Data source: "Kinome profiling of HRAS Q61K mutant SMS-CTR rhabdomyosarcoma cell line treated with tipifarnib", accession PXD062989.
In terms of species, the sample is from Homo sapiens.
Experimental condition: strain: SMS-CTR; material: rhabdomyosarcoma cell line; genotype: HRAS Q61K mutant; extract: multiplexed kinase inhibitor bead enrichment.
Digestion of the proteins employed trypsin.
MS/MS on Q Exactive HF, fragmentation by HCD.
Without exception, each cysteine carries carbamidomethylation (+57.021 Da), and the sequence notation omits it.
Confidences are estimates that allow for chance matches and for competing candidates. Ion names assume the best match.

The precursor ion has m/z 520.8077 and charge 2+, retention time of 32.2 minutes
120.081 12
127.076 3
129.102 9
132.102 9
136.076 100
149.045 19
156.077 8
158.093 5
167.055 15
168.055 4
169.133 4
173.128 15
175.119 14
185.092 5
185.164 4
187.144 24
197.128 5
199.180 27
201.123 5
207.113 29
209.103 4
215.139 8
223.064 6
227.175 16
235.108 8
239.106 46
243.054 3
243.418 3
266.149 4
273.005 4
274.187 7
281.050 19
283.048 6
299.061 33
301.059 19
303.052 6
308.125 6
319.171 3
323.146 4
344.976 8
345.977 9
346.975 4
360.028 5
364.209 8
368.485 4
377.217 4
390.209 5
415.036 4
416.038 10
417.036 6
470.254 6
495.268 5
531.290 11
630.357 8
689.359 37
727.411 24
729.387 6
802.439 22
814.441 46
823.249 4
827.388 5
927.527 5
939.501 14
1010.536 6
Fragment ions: 814.441 is y7, 199.180 is a2, 727.411 is y6, 227.175 is b2, 175.119 is y1, 531.290 is y4, 630.357 is y5, 364.209 is y6 2+, 274.187 is y2, 927.527 is y8, 158.093 is y1-NH3, 266.149 is y4 2+
Ranking:
1. ILSPVQEVR - 99%
Modified residues: none
Elemental formula: C46H81N13O14
Calculated mass: 1039.6026 Da
Share of listed intensity explained: 22%
Source protein: Importin-9 (IPO9, Q96P70)
Position in protein: 32-40
Precursor neutral mass: 1039.601 Da
Specificity: one end was not made by the enzyme
Residues the ladder does not order: Q6-E7